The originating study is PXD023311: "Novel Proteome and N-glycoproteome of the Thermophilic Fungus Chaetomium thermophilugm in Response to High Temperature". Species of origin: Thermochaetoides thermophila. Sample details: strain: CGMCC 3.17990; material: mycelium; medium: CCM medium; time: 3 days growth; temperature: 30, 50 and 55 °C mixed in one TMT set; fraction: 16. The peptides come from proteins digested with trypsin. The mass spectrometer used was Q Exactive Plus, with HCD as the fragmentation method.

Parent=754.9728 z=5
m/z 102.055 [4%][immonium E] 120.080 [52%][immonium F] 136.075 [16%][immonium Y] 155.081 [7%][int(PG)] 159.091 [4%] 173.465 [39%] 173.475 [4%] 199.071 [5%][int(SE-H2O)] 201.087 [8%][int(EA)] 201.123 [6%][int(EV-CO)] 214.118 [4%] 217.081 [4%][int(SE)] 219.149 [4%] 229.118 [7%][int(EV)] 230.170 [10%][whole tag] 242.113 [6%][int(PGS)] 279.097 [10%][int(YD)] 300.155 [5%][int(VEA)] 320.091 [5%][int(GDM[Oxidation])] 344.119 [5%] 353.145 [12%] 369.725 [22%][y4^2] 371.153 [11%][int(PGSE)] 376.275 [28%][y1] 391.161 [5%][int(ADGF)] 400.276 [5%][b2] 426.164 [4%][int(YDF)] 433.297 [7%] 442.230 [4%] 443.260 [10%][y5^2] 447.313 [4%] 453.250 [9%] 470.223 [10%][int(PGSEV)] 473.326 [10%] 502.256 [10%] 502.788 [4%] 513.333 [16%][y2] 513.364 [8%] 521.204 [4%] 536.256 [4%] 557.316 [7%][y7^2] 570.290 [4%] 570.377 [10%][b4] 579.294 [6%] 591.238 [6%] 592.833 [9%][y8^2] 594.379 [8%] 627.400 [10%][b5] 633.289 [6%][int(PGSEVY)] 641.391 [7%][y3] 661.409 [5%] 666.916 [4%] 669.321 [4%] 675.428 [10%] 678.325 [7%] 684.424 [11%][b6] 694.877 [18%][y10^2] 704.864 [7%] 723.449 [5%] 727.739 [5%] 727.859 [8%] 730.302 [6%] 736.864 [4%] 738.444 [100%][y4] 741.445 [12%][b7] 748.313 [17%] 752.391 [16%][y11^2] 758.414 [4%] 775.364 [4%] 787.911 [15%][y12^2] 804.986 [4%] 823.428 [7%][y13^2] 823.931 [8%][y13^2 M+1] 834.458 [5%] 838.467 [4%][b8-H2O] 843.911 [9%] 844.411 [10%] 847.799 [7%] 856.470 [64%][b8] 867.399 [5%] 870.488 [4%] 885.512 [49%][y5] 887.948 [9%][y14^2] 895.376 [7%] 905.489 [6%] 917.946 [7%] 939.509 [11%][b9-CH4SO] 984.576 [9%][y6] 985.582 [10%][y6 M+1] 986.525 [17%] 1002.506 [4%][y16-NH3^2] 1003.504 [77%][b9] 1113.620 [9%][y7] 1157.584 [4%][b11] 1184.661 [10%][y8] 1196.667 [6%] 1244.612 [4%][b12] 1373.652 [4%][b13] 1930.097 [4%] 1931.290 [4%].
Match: [TMT6plex]-LGLGGGGDM[Oxidation]PGSEVYDFVEAADGFAEVFPQHK[TMT6plex] (prob. 0.99)
Modified residues: a TMT 6/10/11-plex tag on the N-terminus, oxidation on M9 and a TMT 6/10/11-plex tag on K32
Calculated monoisotopic mass: 3769.8340 Da
Precursor error: -1.7 ppm
Share of listed intensity explained: 69%
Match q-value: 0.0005
Protein: Plasma membrane ATPase (CTHT_0008510, G0S027)
Protein positions: 581-612
Taxon: Chaetomium thermophilum
Precursor neutral mass: 3769.828 Da